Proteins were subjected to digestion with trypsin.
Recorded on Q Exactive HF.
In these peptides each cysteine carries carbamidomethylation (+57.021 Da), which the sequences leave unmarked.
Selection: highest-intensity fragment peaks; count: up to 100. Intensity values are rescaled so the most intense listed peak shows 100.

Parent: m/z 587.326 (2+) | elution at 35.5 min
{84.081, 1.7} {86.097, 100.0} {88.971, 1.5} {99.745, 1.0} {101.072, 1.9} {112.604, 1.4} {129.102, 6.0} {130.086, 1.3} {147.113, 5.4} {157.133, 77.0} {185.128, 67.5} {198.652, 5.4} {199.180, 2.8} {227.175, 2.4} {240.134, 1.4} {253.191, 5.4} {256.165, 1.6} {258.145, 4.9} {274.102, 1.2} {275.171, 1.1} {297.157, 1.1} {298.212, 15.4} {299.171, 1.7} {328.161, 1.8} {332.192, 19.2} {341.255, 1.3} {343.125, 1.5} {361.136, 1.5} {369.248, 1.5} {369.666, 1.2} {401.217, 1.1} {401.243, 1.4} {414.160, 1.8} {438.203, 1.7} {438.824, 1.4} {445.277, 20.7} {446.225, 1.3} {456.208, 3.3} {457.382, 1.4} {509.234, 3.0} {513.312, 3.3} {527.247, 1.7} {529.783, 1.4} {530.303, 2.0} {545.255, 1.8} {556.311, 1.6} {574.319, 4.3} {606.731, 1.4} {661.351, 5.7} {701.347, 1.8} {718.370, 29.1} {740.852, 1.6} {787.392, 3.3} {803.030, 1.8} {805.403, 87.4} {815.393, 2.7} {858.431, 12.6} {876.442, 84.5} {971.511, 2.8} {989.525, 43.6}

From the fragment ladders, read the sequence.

The precursor sits at m/z 587.326 with charge 2+, so the neutral mass is 1172.637 Da.

The y series goes from the C-terminus, and its starting value is water plus a proton (19.018):
y1 147.113: +128.095 = K
y2 275.171: +128.058 = Q
y3 332.192: +57.021 = G
y4 445.277: +113.085 = L/I
y5 574.319: +129.042 = E
y6 661.351: +87.032 = S
y7 718.370: +57.019 = G
y8 805.403: +87.033 = S
y9 876.442: +71.039 = A
y10 989.525: +113.083 = L/I
MH+ - last y ion: 184.12 = perhaps A + L/I (order unknown)

b ladder, read from the N-terminal end, beginning with a proton (1.007):
b2 185.128: +184.121 = perhaps A + L/I (order unknown)
b3 298.212: +113.084 = L/I
b4 369.248: +71.036 = A

From these steps alone: <184.121>LASGSELGQK. Leu and Ile weigh the same, so both are written L.

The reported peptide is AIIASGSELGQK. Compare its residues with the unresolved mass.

AI weighs 184.121, for the gap of 184.121.
Its calculated mass is 1172.640 Da, and the precursor gives 1172.637.

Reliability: 99%
Fragment matches: 147.113 (y_1), 275.171 (y_2), 332.192 (y_3), 445.277 (y_4), 574.319 (y_5), 661.351 (y_6), 718.370 (y_7), 805.403 (y_8), 876.442 (y_9), 989.525 (y_10), 185.128 (b_2), 298.212 (b_3), 369.248 (b_4), 129.102 (y_1-H2O), 130.086 (y_1-NH3), 258.145 (y_2-NH3), 556.311 (y_5-H2O), 701.347 (y_7-NH3), 787.392 (y_8-H2O), 858.431 (y_9-H2O), 971.511 (y_10-H2O), 157.133 (a_2), 341.255 (a_4), 199.180 (internal-II-CO), 227.175 (internal-II), 274.102 (internal-GSE), 299.171 (internal-LGQ), 361.136 (internal-SGSE), 84.081 (K-NH3 immonium), 86.097 (L/I immonium), 101.072 (Q immonium)